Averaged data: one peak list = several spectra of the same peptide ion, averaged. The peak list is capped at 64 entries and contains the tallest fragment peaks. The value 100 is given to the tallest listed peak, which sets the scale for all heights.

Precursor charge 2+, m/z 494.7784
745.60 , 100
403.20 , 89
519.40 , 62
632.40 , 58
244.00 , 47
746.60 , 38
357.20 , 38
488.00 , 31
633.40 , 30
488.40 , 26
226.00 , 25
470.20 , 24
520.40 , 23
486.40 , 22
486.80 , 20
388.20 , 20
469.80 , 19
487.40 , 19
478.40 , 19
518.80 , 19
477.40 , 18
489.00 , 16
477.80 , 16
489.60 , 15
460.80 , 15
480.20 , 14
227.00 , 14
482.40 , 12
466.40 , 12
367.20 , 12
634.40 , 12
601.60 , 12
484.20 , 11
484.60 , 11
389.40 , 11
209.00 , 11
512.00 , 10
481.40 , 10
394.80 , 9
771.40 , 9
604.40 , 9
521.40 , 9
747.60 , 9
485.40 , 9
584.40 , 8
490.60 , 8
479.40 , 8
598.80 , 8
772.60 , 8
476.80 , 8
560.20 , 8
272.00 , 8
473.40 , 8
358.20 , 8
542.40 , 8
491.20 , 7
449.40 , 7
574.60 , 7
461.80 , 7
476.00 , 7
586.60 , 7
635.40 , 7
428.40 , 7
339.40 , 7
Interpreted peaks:
226.00	b2-H2O
244.00	b2
357.20	b3
358.20	b3 iso1
388.20	y4
470.20	b4
519.40	y5
520.40	y5 iso1
632.40	y6
633.40	y6 iso1
745.60	y7
746.60	y7 iso1
771.40	b7
Putative IDs:
* DQLLMGLAK (confidence 99%)
Elemental formula: C43H77N11O13S; Backbone bonds with an ion: 5 of 8; Order not shown by the fragments: D1-Q2, G6-L7, A8-K9

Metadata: The sample comes from Danio rerio. Fragmentation | CID. Fragments were measured at unit resolution, so match them within 0.5 m/z.